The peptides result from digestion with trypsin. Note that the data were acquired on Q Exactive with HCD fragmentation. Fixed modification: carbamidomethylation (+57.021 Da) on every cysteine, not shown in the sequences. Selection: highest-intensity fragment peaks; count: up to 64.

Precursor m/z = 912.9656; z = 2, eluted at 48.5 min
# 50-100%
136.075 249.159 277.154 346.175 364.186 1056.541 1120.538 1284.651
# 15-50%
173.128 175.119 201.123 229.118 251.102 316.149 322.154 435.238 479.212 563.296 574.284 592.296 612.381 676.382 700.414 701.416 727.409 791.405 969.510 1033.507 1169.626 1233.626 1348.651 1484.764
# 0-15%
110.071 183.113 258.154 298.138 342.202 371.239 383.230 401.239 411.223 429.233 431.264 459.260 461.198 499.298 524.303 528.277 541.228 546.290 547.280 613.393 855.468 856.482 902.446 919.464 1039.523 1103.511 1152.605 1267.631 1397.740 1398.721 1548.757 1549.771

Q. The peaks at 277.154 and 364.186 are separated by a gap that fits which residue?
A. Gap 87.032: serine (S), residue mass 87.032.

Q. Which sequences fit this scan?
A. LYSIDISNQDLQLM[+15.9949]R (prob. 99%)

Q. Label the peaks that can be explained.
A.
136.075,imm Y
173.128,int SI-CO
175.119,y1+
183.113,int SI-H2O
201.123,int SI
229.118,int ID
249.159,a2+
251.102,int YS
258.154,y2-CH4SO+
277.154,b2+
298.138,int SID-H2O
316.149,int SID
322.154,y2+
342.202,int IDI
346.175,b3-H2O+
364.186,b3+
371.239,y3-CH4SO+
429.233,int SIDI
435.238,y3+
459.260,b4-H2O+
479.212,int YSID
499.298,y4-CH4SO+
563.296,y4+
574.284,b5-H2O+
592.296,b5+
612.381,y5-CH4SO+
676.382,y5+
727.409,y6-CH4SO+
791.405,y6+
855.468,y7-CH4SO+
902.446,y7-NH3+
919.464,y7+
969.510,y8-CH4SO+
1033.507,y8+
1056.541,y9-CH4SO+
1103.511,y9-NH3+
1120.538,y9+
1169.626,y10-CH4SO+
1233.626,y10+
1284.651,y11-CH4SO+
1348.651,y11+
1397.740,y12-CH4SO+
1484.764,y13-CH4SO+
1548.757,y13+
1549.771,y13+ M+1

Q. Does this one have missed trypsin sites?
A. Count: 0.

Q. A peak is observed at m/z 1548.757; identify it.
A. m/z 1548.757 is labelled y13+, which refers to the last 13 residues (SIDISNQDLQLMR), charge 1+.